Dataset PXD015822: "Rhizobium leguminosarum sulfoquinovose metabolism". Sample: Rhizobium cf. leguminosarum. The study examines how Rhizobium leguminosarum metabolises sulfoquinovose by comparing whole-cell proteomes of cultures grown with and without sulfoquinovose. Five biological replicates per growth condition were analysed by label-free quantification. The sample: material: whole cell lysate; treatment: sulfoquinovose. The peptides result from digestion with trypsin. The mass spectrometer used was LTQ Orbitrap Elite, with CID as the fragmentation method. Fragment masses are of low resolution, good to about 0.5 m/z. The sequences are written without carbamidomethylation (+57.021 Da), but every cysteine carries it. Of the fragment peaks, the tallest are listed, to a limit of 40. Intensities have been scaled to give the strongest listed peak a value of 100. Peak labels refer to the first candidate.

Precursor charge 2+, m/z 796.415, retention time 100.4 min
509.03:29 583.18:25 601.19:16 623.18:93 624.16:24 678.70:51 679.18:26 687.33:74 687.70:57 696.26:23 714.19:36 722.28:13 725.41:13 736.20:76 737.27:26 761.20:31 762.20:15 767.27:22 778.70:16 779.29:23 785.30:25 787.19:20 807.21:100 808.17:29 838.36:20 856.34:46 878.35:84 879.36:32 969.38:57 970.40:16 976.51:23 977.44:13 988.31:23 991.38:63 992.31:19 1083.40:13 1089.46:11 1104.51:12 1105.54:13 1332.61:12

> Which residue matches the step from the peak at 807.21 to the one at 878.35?
Observed difference: 71.14. Matching residue: alanine (A). Residue mass: 71.04.

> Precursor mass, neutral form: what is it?
It comes to 1590.815 Da, via (m/z − 1.00728) × 2.

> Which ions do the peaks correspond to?
509.03 y4, 623.18 y5 +N, 736.20 y6 +L, 807.21 y7 +A, 878.35 y8 +A, 991.38 y9 +L, 1104.51 y10 +L, 687.33 y13++ +PAT, 601.19 b6, 714.19 b7 +L, 785.30 b8 +A, 856.34 b9 +A, 969.38 b10 +L, 1083.40 b11 +N, 583.18 b6-H2O, 696.26 b7-H2O, 767.27 b8-H2O, 838.36 b9-H2O, 787.19 precursor-H2O++, 624.16 y5 13C, 737.27 y6 13C, 808.17 y7 13C, 879.36 y8 13C, 970.40 b10 13C, 992.31 y9 13C

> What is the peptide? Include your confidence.
- MSPATLLAALNNYGR | 0.99